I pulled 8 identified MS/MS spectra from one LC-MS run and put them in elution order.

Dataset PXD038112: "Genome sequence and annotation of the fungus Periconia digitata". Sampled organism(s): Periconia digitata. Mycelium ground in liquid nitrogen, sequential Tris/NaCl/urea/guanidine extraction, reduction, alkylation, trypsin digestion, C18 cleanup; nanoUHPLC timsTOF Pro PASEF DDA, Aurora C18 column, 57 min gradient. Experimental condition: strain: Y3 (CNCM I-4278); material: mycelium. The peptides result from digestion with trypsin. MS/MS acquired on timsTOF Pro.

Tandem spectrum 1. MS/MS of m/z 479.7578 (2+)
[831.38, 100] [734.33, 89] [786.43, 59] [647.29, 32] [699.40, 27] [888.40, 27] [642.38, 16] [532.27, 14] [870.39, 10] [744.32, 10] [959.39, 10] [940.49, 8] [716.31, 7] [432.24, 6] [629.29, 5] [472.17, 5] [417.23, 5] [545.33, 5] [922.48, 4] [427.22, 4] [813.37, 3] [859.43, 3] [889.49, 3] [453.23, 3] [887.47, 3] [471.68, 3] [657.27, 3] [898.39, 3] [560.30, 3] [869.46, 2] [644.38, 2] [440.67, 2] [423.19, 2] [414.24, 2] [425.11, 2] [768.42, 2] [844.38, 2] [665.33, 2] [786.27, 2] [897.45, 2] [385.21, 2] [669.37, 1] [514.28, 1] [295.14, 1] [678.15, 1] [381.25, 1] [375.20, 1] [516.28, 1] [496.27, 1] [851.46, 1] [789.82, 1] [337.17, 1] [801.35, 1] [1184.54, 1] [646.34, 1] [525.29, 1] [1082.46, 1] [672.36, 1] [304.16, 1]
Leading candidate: ATSGPIVADK, 99%
Elemental formula: C41H71N11O15
Taxon: Periconia digitata
Precursor neutral mass: 957.501 Da
Assigned peaks: 381.25 -> PIVA internal, 385.21 -> y8-NH3 2+, 432.24 -> y4, 496.27 -> PIVAD internal, 545.33 -> y5, 642.38 -> y6, 699.40 -> y7, 768.42 -> y8-H2O, 786.43 -> y8, 869.46 -> y9-H2O, 887.47 -> y9
Likely interfering peptide: AGPSDDIER [z=2] - 304.16 -> y2, 532.27 -> y4, 647.29 -> y5, 734.33 -> y6, 831.38 -> y7, 888.40 -> y8

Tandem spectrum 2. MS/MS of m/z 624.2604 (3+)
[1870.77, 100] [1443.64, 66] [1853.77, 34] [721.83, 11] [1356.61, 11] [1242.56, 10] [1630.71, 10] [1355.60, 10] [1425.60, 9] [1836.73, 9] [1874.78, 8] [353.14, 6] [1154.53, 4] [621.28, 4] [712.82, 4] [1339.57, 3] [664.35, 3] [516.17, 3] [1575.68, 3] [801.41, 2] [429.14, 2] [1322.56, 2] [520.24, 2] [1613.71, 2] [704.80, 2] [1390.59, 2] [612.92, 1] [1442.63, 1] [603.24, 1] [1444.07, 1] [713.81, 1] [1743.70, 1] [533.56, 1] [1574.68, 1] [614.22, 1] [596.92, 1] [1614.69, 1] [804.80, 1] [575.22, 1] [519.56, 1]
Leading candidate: [-17.0265]-QEGMSNSDTHHTSEISK, 90%
Elemental formula: C74H115N23O32S
Taxon: Periconia digitata
Precursor neutral mass: 1869.759 Da
Assigned peaks: 429.14 -> b4, 516.17 -> b5, 621.28 -> y11 2+, 664.35 -> y6, 712.82 -> y13-H2O 2+, 721.83 -> y13 2+, 801.41 -> y7, 1154.53 -> y10, 1355.60 -> y12, 1356.61 -> y12 iso1, 1425.60 -> y13-NH3, 1442.63 -> y13, 1613.71 -> y15-NH3, 1630.71 -> y15, 1870.77 -> precursor

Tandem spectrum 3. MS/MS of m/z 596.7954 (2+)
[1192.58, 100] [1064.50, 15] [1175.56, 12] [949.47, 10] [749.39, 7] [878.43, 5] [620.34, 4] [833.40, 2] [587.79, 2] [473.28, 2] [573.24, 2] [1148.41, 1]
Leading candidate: KDAEEFLANR, 99%
Elemental formula: C51H81N15O18
Taxon: Periconia digitata
Precursor neutral mass: 1191.576 Da
Assigned peaks: 473.28 -> y4, 573.24 -> b5, 587.79 -> precursor-H2O 2+, 620.34 -> y5, 749.39 -> y6, 833.40 -> b7, 878.43 -> y7, 949.47 -> y8, 1064.50 -> y9, 1192.58 -> precursor

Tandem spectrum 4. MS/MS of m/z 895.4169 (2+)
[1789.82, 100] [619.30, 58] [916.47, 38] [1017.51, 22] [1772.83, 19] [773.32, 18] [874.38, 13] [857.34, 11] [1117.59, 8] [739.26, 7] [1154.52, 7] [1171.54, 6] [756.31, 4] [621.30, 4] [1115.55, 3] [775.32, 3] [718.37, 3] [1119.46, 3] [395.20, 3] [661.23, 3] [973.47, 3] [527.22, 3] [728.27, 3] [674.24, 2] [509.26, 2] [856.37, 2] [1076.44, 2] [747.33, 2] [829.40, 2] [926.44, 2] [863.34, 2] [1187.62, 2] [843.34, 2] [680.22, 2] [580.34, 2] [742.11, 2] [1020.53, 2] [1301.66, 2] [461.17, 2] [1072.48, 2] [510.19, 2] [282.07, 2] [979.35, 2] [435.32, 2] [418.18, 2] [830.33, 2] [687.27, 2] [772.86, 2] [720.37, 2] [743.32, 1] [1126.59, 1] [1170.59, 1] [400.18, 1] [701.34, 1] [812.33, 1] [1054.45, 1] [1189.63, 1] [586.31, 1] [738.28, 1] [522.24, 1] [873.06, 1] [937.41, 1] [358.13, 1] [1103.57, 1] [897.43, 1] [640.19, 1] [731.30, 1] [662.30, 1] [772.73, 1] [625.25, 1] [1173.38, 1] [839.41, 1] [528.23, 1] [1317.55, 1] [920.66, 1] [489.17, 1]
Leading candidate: MNDQNAVTPTVPSSSNK, 99%
Elemental formula: C72H120N22O29S
Taxon: Periconia digitata
Precursor neutral mass: 1788.819 Da
Assigned peaks: 358.13 -> NDQ internal, 418.18 -> y4-NH3, 489.17 -> b4, 509.26 -> y10 2+, 522.24 -> y5, 619.30 -> y6, 674.24 -> b6, 701.34 -> y7-NH3, 718.37 -> y7, 773.32 -> b7, 856.37 -> b8-H2O, 857.34 -> b8-NH3, 874.38 -> b8, 916.47 -> y9, 1017.51 -> y10, 1054.45 -> b10-H2O, 1072.48 -> b10, 1154.52 -> b11-NH3, 1170.59 -> y12-NH3, 1171.54 -> b11, 1187.62 -> y12, 1301.66 -> y13, 1789.82 -> precursor

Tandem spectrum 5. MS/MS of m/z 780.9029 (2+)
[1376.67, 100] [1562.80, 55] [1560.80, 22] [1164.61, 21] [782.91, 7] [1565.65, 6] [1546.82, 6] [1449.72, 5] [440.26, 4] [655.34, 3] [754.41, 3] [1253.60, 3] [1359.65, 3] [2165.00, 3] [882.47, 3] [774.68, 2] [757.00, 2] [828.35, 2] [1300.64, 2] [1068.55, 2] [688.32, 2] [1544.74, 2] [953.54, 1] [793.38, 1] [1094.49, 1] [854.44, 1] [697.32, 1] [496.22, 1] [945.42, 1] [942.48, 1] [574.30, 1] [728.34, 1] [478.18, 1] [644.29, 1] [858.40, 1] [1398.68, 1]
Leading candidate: AIPDPNAQVSQPAPR, 90%
Elemental formula: C67H109N21O22
Taxon: Periconia digitata
Precursor neutral mass: 1559.791 Da
Assigned peaks: 440.26 -> y4, 655.34 -> y6, 754.41 -> y7, 882.47 -> y8, 1164.61 -> y11, 1359.65 -> y13-NH3, 1376.67 -> y13, 1560.80 -> precursor

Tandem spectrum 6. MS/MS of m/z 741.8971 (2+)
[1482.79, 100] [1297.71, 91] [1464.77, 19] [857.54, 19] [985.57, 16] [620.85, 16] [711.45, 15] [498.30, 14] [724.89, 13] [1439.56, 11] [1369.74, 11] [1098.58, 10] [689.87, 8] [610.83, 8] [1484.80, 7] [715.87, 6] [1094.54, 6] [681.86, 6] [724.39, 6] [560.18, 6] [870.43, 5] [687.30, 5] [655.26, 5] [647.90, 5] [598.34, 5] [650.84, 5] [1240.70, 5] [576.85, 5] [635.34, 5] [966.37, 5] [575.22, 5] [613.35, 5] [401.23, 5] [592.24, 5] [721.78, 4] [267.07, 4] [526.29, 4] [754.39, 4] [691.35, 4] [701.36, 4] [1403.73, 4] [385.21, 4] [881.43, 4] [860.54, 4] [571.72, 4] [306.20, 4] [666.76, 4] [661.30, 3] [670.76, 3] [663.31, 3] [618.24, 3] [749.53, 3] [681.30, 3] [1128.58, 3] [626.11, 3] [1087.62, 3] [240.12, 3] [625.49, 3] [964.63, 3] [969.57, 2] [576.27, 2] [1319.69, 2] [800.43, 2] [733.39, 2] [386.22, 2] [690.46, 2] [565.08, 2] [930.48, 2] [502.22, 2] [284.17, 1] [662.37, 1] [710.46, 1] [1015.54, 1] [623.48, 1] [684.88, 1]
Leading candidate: NAGPGTQFIVITHK, 99%
Elemental formula: C67H107N19O19
Taxon: Periconia digitata
Precursor neutral mass: 1481.780 Da
Assigned peaks: 284.17 -> y2, 385.21 -> y3, 498.30 -> y4, 620.85 -> y11 2+, 684.88 -> y13 2+, 710.46 -> y6, 733.39 -> precursor-NH3 2+, 857.54 -> y7, 985.57 -> y8, 1098.58 -> b11, 1240.70 -> y11, 1297.71 -> y12, 1319.69 -> b13-NH3, 1482.79 -> precursor

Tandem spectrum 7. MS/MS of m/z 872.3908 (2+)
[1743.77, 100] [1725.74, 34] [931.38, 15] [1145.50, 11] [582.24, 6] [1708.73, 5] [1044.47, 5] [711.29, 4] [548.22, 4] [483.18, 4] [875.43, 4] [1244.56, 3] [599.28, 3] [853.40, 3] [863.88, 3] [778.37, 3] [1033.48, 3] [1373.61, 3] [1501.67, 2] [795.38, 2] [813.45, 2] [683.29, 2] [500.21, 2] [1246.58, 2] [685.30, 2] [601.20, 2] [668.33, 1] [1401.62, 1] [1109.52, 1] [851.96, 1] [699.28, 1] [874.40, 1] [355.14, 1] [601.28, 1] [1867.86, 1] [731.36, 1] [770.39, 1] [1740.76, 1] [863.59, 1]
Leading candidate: QNGAEVTLGYYEEDR, 99%
Elemental formula: C74H110N20O29
Taxon: Periconia digitata
Precursor neutral mass: 1742.767 Da
Assigned peaks: 483.18 -> b5-NH3, 500.21 -> b5, 548.22 -> y4, 582.24 -> b6-NH3, 599.28 -> b6, 683.29 -> b7-NH3, 711.29 -> y5, 853.40 -> b9-NH3, 863.88 -> precursor-NH3 2+, 931.38 -> y7, 1033.48 -> b10, 1044.47 -> y8, 1145.50 -> y9, 1244.56 -> y10, 1373.61 -> y11, 1501.67 -> y13, 1743.77 -> precursor

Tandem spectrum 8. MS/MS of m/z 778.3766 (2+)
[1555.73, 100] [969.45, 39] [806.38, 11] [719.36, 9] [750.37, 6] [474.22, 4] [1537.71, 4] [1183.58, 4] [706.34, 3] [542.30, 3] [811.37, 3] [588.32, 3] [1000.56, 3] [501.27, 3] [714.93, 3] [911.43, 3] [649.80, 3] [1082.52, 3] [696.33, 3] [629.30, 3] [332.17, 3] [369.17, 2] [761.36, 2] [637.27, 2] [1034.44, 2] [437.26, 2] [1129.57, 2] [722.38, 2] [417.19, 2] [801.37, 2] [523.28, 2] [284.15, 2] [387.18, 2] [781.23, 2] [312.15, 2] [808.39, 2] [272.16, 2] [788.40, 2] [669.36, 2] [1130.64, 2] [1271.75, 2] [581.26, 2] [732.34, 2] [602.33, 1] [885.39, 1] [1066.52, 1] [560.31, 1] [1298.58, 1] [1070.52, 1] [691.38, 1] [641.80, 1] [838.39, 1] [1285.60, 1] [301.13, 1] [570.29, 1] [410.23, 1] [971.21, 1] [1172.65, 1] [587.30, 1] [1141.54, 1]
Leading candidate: GSLDTIYSYFHPR, 99%
Elemental formula: C72H102N18O21
Taxon: Periconia digitata
Precursor neutral mass: 1554.739 Da
Assigned peaks: 417.19 -> SLDT internal, 474.22 -> b5, 587.30 -> b6, 649.80 -> y10 2+, 706.34 -> y11 2+, 719.36 -> y5, 732.34 -> b7-H2O, 750.37 -> b7, 788.40 -> y6-H2O, 806.38 -> y6, 969.45 -> y7, 1082.52 -> y8, 1183.58 -> y9, 1555.73 -> precursor